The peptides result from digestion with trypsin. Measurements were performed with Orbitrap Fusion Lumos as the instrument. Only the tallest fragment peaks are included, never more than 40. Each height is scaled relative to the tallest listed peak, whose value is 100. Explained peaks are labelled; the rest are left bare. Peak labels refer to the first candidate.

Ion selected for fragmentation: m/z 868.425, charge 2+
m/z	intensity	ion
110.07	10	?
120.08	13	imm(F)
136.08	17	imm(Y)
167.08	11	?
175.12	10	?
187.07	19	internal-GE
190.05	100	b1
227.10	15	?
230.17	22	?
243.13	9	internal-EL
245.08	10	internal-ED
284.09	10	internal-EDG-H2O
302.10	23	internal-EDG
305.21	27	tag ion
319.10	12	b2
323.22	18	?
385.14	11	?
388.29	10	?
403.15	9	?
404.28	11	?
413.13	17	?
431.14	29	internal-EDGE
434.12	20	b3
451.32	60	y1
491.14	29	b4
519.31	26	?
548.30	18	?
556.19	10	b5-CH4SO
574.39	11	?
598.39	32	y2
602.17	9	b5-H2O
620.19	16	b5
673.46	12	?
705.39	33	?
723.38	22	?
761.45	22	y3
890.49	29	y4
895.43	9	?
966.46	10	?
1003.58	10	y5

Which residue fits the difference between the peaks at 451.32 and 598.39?
The interval measures 147.07 and matches phenylalanine (F), residue mass 147.07.

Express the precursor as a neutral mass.
Subtract 1.00728 from the m/z and multiply the result by 2: 1734.835 Da.

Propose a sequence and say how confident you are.
  [Acetyl]-M[Oxidation]EDGELIEYFK[TMTpro] | 99%

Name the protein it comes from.
Translation initiation factor eIF2B subunit alpha (Eif2b1, Q99LC8), residues 1 to 11.